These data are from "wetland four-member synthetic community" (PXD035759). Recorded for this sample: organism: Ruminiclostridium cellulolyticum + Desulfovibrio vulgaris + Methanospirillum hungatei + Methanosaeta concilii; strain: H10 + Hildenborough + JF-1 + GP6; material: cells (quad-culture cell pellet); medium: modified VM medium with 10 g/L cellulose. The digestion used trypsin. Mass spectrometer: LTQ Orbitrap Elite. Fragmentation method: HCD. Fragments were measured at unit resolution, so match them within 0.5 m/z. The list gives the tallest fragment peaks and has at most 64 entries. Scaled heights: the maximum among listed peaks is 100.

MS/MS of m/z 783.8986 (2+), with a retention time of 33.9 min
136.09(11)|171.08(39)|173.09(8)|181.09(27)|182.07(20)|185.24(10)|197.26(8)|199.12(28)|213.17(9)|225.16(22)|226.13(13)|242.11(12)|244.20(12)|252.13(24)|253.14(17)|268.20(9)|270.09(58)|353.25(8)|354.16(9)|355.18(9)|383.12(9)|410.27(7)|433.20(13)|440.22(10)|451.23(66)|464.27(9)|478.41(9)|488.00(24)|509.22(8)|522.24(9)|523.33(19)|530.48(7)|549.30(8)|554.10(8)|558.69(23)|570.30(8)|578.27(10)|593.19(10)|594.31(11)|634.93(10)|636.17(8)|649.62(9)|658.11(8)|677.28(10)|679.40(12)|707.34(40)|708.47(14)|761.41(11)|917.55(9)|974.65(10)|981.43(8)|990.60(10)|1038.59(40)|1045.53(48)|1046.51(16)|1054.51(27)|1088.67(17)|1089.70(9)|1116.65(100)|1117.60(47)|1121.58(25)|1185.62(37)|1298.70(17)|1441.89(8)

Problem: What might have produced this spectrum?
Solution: ASSGHPGLPLGAAPTAY (99%)

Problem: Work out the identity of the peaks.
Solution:
- imm(Y), 136.09
- y1, 182.07
- y2, 253.14
- y3, 354.16
- y4-18, 433.20
- b5, 440.22
- y4, 451.23
- b11^2, 488.00
- a6, 509.22
- y5, 522.24
- b12^2, 523.33
- y6, 593.19
- b7, 594.31
- a8, 679.40
- b8, 707.34
- b8+i, 708.47
- b10, 917.55
- b11, 974.65
- b12, 1045.53
- b12+i, 1046.51
- b13, 1116.65
- b13+i, 1117.60
- a14, 1185.62

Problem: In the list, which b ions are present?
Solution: b5, b7, b8, b10, b11, b12 and b13.